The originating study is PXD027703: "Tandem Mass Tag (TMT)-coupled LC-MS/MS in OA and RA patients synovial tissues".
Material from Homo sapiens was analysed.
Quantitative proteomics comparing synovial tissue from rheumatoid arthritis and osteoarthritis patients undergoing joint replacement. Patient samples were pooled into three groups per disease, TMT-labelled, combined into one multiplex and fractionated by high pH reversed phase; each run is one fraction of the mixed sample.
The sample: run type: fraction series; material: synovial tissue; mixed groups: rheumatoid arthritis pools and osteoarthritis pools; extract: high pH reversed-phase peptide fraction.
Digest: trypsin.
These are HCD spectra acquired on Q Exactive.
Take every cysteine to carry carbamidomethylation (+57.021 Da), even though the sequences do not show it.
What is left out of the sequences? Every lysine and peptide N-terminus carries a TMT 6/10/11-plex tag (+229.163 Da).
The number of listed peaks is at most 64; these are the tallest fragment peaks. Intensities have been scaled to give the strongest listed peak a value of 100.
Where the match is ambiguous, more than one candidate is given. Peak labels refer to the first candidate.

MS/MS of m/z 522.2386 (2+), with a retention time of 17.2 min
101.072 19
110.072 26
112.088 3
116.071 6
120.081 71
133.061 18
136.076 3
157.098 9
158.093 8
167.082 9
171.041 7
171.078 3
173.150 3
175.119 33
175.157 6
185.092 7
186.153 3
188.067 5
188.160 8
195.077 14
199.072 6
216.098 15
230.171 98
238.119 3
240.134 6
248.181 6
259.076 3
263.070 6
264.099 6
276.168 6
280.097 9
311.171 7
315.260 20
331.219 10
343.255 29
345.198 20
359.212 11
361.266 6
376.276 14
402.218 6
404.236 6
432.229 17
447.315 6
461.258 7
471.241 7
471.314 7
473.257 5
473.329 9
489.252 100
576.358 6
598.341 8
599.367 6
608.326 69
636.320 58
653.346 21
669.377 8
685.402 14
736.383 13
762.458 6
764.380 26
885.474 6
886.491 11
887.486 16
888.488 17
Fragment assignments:
| m/z | ion |
|---|---|
| 133.061 | y1 |
| 280.097 | y2 |
| 345.198 | b1 |
| 432.229 | b2 |
| 489.252 | b3 |
| 636.320 | b4 |
| 764.380 | b5 |
| 216.098 | y2-64 |
| 263.070 | y2-17 |
| 471.241 | b3-18 |
| 404.236 | a2 |
| 461.258 | a3 |
| 608.326 | a4 |
| 736.383 | a5 |
| 101.072 | imm Q |
| 120.081 | imm F |
| 230.171 | tag ion |
Rank 1: DSGFQM[Oxidation]N (secure, 99%)
Modified residues: oxidation on M6; Mass error: +3.3 ppm; Bond coverage: 6 of 6; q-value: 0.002; Organism: Homo sapiens; Peptide ends: one end was not made by the enzyme; Stretches of unproven order: none